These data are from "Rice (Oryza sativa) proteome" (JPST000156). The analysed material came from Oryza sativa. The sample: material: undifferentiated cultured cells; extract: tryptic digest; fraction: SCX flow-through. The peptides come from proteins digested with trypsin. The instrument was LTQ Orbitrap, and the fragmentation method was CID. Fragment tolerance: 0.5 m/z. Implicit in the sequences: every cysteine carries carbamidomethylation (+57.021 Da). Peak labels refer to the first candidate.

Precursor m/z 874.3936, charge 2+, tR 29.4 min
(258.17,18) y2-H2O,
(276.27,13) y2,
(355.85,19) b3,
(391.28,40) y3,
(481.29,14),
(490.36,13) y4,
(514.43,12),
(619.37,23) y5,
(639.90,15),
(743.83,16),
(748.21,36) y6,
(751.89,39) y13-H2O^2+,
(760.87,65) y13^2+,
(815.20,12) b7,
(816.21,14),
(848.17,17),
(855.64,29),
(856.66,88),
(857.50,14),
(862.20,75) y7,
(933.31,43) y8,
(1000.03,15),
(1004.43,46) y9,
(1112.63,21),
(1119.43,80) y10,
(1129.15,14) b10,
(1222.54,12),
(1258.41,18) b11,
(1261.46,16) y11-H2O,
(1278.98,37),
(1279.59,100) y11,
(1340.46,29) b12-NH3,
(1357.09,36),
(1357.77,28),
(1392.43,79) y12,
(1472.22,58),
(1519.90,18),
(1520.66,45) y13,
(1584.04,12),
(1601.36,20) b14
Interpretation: VQQLCDAANEEVDEK
Estimated confidence: 99%
Mods: only the fixed ones
Precursor error: -0.2 ppm
Intensity explained: 65%
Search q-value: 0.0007
Observed mass: 1746.773 Da
Stretches of unproven order: V1-Q2